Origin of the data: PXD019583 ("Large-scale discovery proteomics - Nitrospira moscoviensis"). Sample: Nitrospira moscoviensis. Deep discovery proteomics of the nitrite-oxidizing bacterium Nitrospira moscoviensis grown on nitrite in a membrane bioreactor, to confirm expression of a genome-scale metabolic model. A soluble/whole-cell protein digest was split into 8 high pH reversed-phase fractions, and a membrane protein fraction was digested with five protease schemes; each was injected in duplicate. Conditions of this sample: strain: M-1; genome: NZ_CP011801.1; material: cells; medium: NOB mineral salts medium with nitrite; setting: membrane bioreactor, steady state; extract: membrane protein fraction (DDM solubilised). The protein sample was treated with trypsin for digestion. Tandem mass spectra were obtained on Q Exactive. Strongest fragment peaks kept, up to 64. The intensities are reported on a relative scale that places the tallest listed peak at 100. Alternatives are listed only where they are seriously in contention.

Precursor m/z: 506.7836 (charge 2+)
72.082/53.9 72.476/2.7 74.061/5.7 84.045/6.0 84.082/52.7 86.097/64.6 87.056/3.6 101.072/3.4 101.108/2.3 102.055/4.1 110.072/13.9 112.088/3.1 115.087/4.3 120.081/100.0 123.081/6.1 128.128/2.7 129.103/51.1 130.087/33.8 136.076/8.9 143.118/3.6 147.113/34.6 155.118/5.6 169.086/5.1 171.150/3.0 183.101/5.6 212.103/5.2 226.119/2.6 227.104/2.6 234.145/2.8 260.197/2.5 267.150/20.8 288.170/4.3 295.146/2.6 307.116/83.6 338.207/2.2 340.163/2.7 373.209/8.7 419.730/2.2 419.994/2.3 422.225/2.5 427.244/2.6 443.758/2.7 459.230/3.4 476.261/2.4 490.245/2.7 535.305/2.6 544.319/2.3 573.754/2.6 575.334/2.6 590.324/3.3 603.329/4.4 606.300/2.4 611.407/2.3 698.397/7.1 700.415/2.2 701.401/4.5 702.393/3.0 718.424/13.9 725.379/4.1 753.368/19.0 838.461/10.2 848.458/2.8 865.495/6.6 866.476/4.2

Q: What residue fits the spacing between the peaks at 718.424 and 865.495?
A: Here the gap is 147.071, a match for phenylalanine (F) with its residue mass of 147.068.

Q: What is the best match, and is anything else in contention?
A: {"FFSRTNIK": "very likely"}

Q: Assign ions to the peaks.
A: 147.113 is y1+; 260.197 is y2+; 718.424 is y6+; 865.495 is y7+; 295.146 is b2+; 753.368 is b6+; 129.103 is y1-H2O+; 130.087 is y1-NH3+; 700.415 is y6-H2O+; 701.401 is y6-NH3+; 267.150 is a2+; 725.379 is a6+; 459.230 is SRTN internal; 74.061 is imm(T); 84.082 is imm(K-NH3); 86.097 is imm(L/I); 87.056 is imm(N); 101.108 is imm(K); 112.088 is imm(R-NH3); 120.081 is imm(F)

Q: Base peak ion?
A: What appears at m/z 120.081 is imm(F), namely the immonium ion of phenylalanine.

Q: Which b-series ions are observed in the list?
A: b2 and b6.

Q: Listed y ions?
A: y1, y2, y6 and y7.